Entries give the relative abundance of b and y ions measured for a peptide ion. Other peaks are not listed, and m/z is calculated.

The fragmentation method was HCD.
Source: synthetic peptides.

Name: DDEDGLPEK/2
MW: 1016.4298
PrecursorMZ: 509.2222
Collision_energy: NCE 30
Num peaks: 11
147.113 17 y1
231.061 48 b2
276.155 4 y2
360.104 9 b3
373.208 100 y3
486.292 6 y4
532.152 6 b5
543.314 32 y5
658.341 50 y6
787.383 39 y7
902.410 5 y8

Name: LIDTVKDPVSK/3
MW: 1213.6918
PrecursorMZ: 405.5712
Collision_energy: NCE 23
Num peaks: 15
147.113 3 y1
215.637 1 y4++
227.175 9 b2
234.145 7 y2
337.198 1 y6++
342.202 1 b3
386.732 3 y7++
393.224 2 b7++
430.266 22 y4
437.256 10 y8++
494.769 100 y9++
545.293 5 y5
551.311 74 y10++
673.388 6 y6
772.456 2 y7

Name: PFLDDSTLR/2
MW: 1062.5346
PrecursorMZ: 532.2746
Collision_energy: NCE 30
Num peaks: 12
175.119 5 y1
245.128 50 b2
358.213 6 b3
389.251 1 y3
473.239 5 b4
476.283 17 y4
483.748 2 y8++
588.266 3 b5
591.310 20 y5
706.337 47 y6
819.421 100 y7
966.489 54 y8

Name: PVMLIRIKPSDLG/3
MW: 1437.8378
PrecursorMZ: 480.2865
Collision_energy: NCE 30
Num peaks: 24
189.123 18 y2
197.128 42 b2
304.150 1 y3
328.169 10 b3
355.723 3 b6++
441.253 5 b4
443.261 3 y8++
476.312 8 b8++
488.235 19 y5
499.803 3 y9++
524.839 3 b9++
556.345 12 y10++
568.355 9 b10++
616.330 2 y6
621.866 100 y11++
625.868 25 b11++
671.400 75 y12++
710.438 2 b6
729.414 1 y7
823.522 3 b7
885.515 1 y8
951.617 5 b8
998.599 2 y9
1111.683 2 y10

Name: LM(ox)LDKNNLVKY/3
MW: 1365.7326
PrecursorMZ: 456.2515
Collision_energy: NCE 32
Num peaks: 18
182.081 48 y1
261.127 34 b2
310.176 100 y2
409.245 21 y3
423.213 5 b7++
439.758 11 y7++
489.238 7 b4
497.272 14 y8++
522.329 8 y4
553.814 19 y9++
627.332 12 y10++
636.372 8 y5
731.376 5 b6
750.414 10 y6
845.419 22 b7
878.509 7 y7
958.503 3 b8
993.536 13 y8

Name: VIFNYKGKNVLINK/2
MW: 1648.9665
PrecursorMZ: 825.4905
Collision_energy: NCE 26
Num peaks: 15
147.113 12 y1
213.160 38 b2
261.156 100 y2
374.240 50 y3
487.324 25 y4
637.334 25 b5
645.880 25 y11++
719.414 88 y12++
752.438 25 b13++
775.956 12 y13++
885.552 38 y8
1013.647 25 y9
1176.710 12 y10
1276.741 25 b11
1389.825 38 b12

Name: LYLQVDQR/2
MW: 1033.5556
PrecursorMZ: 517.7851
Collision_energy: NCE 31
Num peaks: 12
175.119 7 y1
277.155 55 b2
303.178 41 y2
323.169 2 y5++
379.711 5 y6++
390.239 5 b3
418.204 19 y3
517.273 50 y4
518.297 38 b4
645.331 60 y5
758.416 100 y6
921.479 17 y7

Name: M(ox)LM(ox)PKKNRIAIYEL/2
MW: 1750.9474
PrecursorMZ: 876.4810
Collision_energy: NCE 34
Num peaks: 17
132.102 4 y1
261.127 32 b2
408.162 10 b3
424.208 5 y3
516.278 2 b8++
608.339 8 b10++
624.377 6 y10++
664.881 4 b11++
672.904 19 y11++
746.412 12 b12++
810.934 3 b13++
877.514 5 y7
991.557 18 y8
1119.652 27 y9
1247.747 9 y10
1344.800 100 y11
1491.835 2 y12

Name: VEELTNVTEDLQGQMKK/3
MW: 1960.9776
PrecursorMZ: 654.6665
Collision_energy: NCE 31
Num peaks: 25
147.113 27 y1
229.118 100 b2
275.208 5 y2
358.161 29 b3
406.248 8 y3
474.253 2 y8++
538.774 3 y9++
589.298 21 y10++
591.328 26 y5
638.832 18 y11++
686.336 13 b6
695.853 40 y12++
719.387 18 y6
746.377 85 y13++
785.404 11 b7
802.919 46 y14++
832.471 21 y7
867.441 90 y15++
931.962 43 y16++
947.498 24 y8
1076.541 32 y9
1177.588 78 y10
1276.657 15 y11
1390.699 9 y12
1491.747 5 y13